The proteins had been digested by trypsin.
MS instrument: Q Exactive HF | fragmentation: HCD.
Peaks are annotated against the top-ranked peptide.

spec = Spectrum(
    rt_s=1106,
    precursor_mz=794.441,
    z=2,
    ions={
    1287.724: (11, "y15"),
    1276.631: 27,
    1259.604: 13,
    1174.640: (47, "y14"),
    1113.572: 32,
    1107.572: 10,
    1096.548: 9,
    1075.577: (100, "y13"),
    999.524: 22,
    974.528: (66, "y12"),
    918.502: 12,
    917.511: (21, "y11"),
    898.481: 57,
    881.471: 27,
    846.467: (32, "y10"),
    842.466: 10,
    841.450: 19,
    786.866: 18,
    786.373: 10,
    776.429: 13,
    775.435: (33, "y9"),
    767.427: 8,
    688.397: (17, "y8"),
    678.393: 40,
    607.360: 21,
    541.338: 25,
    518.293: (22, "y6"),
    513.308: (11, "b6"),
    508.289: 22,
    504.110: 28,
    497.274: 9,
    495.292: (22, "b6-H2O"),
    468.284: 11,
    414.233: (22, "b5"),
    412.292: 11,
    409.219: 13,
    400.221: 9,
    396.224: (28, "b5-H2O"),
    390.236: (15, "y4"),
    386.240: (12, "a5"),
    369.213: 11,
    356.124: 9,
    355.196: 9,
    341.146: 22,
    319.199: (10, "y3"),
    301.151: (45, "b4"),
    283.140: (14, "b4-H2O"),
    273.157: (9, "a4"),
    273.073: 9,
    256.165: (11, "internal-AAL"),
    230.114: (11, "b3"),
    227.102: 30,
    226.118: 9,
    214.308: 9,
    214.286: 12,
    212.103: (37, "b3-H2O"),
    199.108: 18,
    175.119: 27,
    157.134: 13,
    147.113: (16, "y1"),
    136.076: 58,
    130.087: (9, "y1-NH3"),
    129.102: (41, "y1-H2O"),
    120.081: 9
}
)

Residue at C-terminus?
It is lysine (K).

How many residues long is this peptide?
Number of residues: 19.

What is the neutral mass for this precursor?
First m/z − 1.00728, then × 2: 1586.867 Da.

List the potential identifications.
GTAALVTGAASGLGAATAK (confidence 99%)

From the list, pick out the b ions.
b3, b4, b5 and b6.

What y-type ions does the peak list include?
y1, y3, y4, y6, y8, y9, y10, y11, y12, y13, y14 and y15.